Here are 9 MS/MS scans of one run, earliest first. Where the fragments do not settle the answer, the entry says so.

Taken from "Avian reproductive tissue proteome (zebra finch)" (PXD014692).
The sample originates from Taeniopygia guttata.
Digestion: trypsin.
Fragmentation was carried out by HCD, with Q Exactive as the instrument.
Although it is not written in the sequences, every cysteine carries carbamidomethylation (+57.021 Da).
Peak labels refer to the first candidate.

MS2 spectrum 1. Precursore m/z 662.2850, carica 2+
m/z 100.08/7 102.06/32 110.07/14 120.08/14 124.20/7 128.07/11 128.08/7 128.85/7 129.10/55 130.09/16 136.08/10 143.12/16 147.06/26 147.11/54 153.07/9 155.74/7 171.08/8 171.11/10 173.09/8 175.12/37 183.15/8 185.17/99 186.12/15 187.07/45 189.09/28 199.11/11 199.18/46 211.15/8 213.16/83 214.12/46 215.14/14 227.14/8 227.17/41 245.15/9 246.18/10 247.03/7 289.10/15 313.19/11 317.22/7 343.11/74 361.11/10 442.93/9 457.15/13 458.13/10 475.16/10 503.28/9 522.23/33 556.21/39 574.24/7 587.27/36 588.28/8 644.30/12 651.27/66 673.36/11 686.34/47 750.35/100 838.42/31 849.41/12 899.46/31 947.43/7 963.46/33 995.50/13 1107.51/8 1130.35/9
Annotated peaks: nothing assigned
Plausible peptides: not identified
Neutral mass: 1322.555 Da

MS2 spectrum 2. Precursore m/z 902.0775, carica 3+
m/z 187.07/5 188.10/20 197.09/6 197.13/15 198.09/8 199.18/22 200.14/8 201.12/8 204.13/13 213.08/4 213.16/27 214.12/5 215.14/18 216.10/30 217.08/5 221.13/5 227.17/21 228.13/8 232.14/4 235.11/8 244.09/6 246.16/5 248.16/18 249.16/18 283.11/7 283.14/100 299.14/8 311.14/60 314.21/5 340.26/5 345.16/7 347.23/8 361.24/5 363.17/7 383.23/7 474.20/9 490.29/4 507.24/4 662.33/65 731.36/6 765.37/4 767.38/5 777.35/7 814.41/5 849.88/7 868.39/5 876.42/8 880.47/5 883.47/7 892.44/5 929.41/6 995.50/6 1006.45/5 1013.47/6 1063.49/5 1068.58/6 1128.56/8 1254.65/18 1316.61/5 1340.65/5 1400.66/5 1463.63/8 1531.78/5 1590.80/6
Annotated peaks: 248.16 y2 | 283.14 a2 | 311.14 b2 | 361.24 y3 | 474.20 b3 | 490.29 y4 | 507.24 int(YELT) | 767.38 y6 | 880.47 y7 | 995.50 y8 | 1006.45 y17-NH3 2+ | 1316.61 y11
Plausible peptides:
1. FYYISDDTPHM[Oxidation]SYADLNYELTK via the M+2 peak: very likely, 85%
Molecular formula: C123H172N26O41S | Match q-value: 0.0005 | Neutral mass: 2703.211 Da (M+2 peak)

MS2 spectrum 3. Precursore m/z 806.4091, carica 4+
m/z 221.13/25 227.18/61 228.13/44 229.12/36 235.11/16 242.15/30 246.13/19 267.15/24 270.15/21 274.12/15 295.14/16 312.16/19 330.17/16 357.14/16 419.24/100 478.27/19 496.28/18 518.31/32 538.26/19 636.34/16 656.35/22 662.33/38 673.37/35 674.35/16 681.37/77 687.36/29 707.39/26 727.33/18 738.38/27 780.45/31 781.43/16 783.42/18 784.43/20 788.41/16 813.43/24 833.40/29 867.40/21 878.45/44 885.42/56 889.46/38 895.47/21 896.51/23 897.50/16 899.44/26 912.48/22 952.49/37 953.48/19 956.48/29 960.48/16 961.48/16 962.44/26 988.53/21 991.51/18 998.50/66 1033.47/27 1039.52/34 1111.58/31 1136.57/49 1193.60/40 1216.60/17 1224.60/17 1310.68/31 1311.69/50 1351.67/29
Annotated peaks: 357.14 int(PSGD) | 419.24 y3 | 518.31 y4 | 681.37 y5 | 780.45 y6 | 867.40 b8-H2O | 878.45 y7-NH3 | 895.47 y7 | 952.49 y8 | 998.50 b9 | 1039.52 y9 | 1111.58 b10 | 1136.57 y10 | 1193.60 y11 | 1310.68 b12 | 1311.69 b12 isotope | 1351.67 y13
Plausible peptides:
1. KTANYYGSLLQASTVCLGTGPSGDVYVPFR via the M+1 peak: very likely, 90%
Molecular formula: C144H221N37O45S | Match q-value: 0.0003 | Neutral mass: 3221.607 Da (M+1 peak)

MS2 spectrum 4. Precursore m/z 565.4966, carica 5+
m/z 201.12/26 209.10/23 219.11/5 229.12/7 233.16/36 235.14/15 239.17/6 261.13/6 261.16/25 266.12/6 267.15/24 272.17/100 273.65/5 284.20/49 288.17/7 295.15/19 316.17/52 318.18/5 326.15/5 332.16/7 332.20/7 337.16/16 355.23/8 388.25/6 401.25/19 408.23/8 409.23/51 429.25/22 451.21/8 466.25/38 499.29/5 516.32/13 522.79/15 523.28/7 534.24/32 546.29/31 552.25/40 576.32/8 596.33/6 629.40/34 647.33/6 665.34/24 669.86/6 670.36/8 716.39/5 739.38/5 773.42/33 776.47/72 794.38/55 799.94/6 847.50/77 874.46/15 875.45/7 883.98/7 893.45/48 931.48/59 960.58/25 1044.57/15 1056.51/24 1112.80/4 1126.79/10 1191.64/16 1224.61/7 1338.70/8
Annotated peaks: 201.12 int(EV-CO) | 209.10 b2 | 219.11 int(AF) | 229.12 int(EV) | 233.16 int(FL-CO) | 261.16 int(FL) | 266.12 int(HQ) | 267.15 int(FF-CO) | 272.17 y2 | 273.65 y4 2+ | 295.15 int(FF) | 316.17 int(PAF) | 318.18 int(FLG) | 332.16 int(YPA) | 332.20 int(AFL) | 337.16 b3 | 408.23 int(FLF) | 409.23 y3 | 429.25 int(PAFL) | 451.21 b4 | 466.25 y9 2+ | 522.79 y10 2+ | 534.24 b5-H2O | 546.29 y4 | 552.25 b5 | 576.32 int(PAFLF) | 596.33 y11 2+ | 647.33 b6-H2O | 665.34 b6 | 669.86 y12 2+ | 670.36 y12 2+ isotope | 716.39 y6 | 773.42 y7 | 794.38 b7 | 799.94 y14 2+ | 874.46 y8 | 883.98 y16 2+ | 893.45 b8 | 931.48 y9 | 1044.57 y10 | 1056.51 b9 | 1191.64 y11 | 1224.61 b11 | 1338.70 y12
Plausible peptides:
1. AHQNTLEVYPAFLFFLGTGGLHHPR via the M+1 peak: near certain, 99%
Molecular formula: C133H192N36O33 | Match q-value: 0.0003 | Neutral mass: 2822.447 Da (M+1 peak)

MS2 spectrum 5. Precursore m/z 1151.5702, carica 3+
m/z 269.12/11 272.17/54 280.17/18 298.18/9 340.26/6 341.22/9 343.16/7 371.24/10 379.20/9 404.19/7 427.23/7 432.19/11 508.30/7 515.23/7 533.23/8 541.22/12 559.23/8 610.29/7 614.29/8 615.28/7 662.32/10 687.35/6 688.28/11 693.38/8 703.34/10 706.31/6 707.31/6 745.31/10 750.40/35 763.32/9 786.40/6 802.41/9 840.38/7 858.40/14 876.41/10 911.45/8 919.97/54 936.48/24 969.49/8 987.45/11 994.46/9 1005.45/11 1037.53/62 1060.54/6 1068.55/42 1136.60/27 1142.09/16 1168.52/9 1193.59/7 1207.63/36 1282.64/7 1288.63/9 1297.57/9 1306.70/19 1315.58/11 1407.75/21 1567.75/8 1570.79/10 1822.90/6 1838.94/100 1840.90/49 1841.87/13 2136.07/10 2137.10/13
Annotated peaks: 269.12 int(PGN) | 272.17 y2 | 280.17 int(PTV-H2O) | 298.18 int(PTV) | 343.16 int(LGDG) | 371.24 y3 | 432.19 int(PGNY) | 508.30 y4 | 533.23 int(PGNYT) | 541.22 b6-H2O | 559.23 b6 | 688.28 b7-H2O | 693.38 y6 | 706.31 b7 | 707.31 b7 isotope | 745.31 b8-H2O | 750.40 y7 | 763.32 b8 | 858.40 b9-H2O | 876.41 b9 | 911.45 y17-NH3 2+ | 919.97 y17 2+ | 936.48 y8 | 987.45 b10-H2O | 1005.45 b10 | 1037.53 y9 | 1068.55 y20 2+ | 1136.60 y10 | 1142.09 y21 2+ | 1168.52 b11 | 1207.63 y11 | 1297.57 b12-H2O | 1306.70 y12 | 1315.58 b12 | 1407.75 y13 | 1838.94 y17
Plausible peptides:
1. DLGDGTFGLEYFPTVPGNYTVAVTWGGQHVPR via the M+2 peak: near certain, 99%
Molecular formula: C159H228N40O47 | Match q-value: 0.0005 | Neutral mass: 3451.689 Da (M+2 peak)

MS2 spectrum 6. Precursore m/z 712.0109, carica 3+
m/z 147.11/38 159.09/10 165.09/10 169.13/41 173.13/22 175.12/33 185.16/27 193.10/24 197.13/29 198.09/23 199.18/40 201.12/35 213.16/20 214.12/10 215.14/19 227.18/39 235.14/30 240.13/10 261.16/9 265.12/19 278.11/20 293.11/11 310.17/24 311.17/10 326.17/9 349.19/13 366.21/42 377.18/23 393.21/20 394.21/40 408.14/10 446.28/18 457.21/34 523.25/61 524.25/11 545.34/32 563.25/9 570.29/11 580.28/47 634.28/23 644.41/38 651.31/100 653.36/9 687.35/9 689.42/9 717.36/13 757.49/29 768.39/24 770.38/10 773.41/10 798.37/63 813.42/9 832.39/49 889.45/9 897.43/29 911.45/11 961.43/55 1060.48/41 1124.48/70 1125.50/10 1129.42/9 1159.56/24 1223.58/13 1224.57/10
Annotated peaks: 147.11 y1 | 169.13 int(PV-CO) | 185.16 int(IV-CO) | 197.13 int(PV) | 198.09 b2 | 213.16 int(IV) | 265.12 int(YE-CO) | 278.11 b3-NH3 | 293.11 int(YE) | 310.17 y2 | 326.17 int(PVE) | 366.21 a4 | 377.18 b4-NH3 | 393.21 y3-CH4SO | 394.21 b4 | 408.14 int(YED) | 457.21 y3 | 523.25 b5 | 563.25 b6-NH3 | 570.29 y4 | 580.28 b6 | 634.28 b7-NH3 | 651.31 b7 | 653.36 y5-CH4SO | 717.36 y5 | 768.39 y6-CH4SO | 770.38 a8 | 798.37 b8 | 832.39 y6 | 897.43 y7-CH4SO | 911.45 b9 | 961.43 y7 | 1124.48 y8 | 1159.56 y9-CH4SO
Plausible peptides:
1. [Delta:H(2)C(2)]-NGPVEGAFIVYEDFLM[Oxidation]YK: very likely, 85%
Error: -0.9 ppm | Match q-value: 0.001 | Neutral mass: 2133.011 Da

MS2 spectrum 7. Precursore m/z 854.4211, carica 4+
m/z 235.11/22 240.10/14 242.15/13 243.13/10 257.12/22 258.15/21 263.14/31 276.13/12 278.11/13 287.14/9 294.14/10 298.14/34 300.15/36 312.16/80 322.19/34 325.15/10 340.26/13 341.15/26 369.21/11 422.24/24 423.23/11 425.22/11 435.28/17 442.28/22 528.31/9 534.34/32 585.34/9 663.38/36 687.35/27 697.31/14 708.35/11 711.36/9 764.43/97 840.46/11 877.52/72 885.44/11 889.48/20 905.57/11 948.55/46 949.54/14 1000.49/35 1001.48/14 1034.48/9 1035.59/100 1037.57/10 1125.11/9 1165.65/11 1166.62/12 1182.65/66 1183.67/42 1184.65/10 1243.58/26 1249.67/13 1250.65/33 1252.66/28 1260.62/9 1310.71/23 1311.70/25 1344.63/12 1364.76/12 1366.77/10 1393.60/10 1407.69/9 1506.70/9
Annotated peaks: 235.11 int(FS) | 242.15 int(QL) | 257.12 int(QQ) | 258.15 int(AVS) | 276.13 int(QF) | 287.14 int(SAQ) | 294.14 b3-H2O | 298.14 int(PEA) | 300.15 int(EAV) | 312.16 b3 | 322.19 y2 | 423.23 int(PVPE) | 435.28 y3 | 534.34 y4 | 663.38 y5 | 708.35 b7 | 764.43 y6 | 877.52 y7 | 948.55 y8 | 1035.59 y9 | 1182.65 y10 | 1310.71 y11
Plausible peptides:
1. DPVPEAVSGDMHNLN[Deamidated]QLSAQQFSALTEVLFR: long shot, 35%
2. DPVPEAVSGDMHN[Deamidated]LNQLSAQQFSALTEVLFR: long shot, 30%
3. DPVPEAVSGDMHNLNQLSAQQFSALTEVLFR via the M+1 peak: long shot, 10%
4. DPVPEAVSGDMHNLNQ[Deamidated]LSAQQFSALTEVLFR: long shot, 5%
Neutral mass: 3413.655 Da

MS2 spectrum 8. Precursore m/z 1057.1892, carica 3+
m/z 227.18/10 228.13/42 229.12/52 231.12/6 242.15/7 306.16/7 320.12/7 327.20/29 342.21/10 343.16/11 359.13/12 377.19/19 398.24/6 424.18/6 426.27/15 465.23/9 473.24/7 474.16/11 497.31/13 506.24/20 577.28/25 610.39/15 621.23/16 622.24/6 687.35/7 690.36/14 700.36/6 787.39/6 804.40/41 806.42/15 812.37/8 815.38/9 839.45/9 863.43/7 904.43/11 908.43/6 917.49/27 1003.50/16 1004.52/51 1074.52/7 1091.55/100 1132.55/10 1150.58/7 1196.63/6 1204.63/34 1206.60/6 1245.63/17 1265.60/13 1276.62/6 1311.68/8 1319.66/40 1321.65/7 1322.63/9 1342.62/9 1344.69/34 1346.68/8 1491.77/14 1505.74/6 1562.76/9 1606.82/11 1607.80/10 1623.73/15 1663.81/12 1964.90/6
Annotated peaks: 227.18 int(LL) | 228.13 int(LN) | 229.12 b2 | 231.12 int(MV) | 306.16 y2 | 320.12 int(FDG) | 342.21 b3 | 343.16 int(NDI) | 359.13 int(DGW) | 377.19 y3 | 465.23 int(PMVH) | 474.16 int(DGWD) | 506.24 y4 | 577.28 y5 | 690.36 y6 | 804.40 y7 | 806.42 b7 | 904.43 y16-NH3 2+ | 917.49 y8 | 1004.52 y9 | 1074.52 y10-NH3 | 1091.55 y10 | 1132.55 b10 | 1204.63 y11 | 1245.63 b11 | 1319.66 y12 | 1344.69 b12 | 1491.77 b13 | 1505.74 y13 | 1562.76 y14 | 1663.81 b15
Plausible peptides:
1. DLLPMVHPNDIVFDGWDISSLNLAEAMR via the M+1 peak: near certain, 99%
Molecular formula: C141H218N36O43S2 | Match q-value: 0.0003 | Neutral mass: 3168.546 Da (M+1 peak)

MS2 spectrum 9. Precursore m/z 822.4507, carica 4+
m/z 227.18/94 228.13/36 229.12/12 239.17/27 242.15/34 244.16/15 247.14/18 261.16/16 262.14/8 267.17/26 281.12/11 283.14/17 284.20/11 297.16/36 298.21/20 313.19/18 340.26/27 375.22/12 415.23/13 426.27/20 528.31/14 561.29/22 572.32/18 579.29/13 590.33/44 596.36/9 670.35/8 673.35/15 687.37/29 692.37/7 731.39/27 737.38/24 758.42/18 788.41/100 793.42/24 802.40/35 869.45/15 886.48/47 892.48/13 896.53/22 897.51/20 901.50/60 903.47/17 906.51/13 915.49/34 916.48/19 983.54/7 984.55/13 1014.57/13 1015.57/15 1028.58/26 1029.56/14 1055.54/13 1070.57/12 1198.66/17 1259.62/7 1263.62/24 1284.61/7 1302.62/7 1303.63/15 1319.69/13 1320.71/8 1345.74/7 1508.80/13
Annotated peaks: 261.16 y2 | 283.14 int(QPG) | 284.20 int(GIL) | 297.16 int(PAQ) | 340.26 int(ILL) | 572.32 b5-H2O | 579.29 int(PAQPGQ) | 590.33 b5 | 670.35 b6-NH3 | 687.37 y6 | 758.42 b7 | 802.40 y7 | 869.45 b8-NH3 | 886.48 b8 | 915.49 y8 | 983.54 b9 | 984.55 b9 isotope | 1028.58 y9 | 1198.66 y11 | 1345.74 y12 | 1508.80 y13
Plausible peptides:
1. KFQSVPAQPGQASPLLQYFGILLDQGQLNK via the M+1 peak: very likely, 85%
Molecular formula: C151H237N39O43 | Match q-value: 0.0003 | Neutral mass: 3285.774 Da (M+1 peak)